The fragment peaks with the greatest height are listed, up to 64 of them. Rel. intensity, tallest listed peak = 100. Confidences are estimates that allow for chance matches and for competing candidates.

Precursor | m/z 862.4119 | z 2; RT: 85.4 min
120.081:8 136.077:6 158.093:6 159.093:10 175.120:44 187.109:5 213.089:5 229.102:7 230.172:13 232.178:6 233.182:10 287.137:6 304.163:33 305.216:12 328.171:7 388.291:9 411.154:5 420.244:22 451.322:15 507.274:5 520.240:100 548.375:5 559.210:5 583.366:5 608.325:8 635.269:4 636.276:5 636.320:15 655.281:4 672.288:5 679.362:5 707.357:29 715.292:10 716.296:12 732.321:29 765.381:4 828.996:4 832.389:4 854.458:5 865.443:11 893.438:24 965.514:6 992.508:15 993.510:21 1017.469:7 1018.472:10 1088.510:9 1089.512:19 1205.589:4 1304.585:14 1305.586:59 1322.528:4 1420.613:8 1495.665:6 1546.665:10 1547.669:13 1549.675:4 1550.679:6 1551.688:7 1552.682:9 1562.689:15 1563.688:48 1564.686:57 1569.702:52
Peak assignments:
175.120 → y1
304.163 → y2
520.240 → y4
635.269 → y5
732.321 → y6
1017.469 → y8
1088.510 → y9
1304.585 → y11
420.244 → b1
507.274 → b2
636.320 → b3
707.357 → b4
893.438 → b5
992.508 → b6
158.093 → y1-NH3
287.137 → y2-NH3
715.292 → y6-NH3
608.325 → a3
679.362 → a4
865.443 → a5
213.089 → int. PD
159.093 → imm(W)
305.216 → tag ion
Hits:
  [+304.2071]-DSEAWVPDSEER (99%)
Molecular formula: C67[13C]7H111N17[15N]2O28
Monoisotopic mass: 1722.8021 Da
Bonds covered: 10 of 11
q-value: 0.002
Protein match: Coiled-coil domain-containing protein 97 (Ccdc97, Q9DBT3)
Position in protein: 264-275
Stretches of unproven order: S9-E10

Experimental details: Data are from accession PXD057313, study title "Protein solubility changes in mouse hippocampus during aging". This sample is of Mus musculus origin. The sample: run type: fraction series; material: hippocampus; fraction: 13. Enzyme used for proteolysis: trypsin. Mass spectrometer Orbitrap Exploris 480, fragmentation HCD.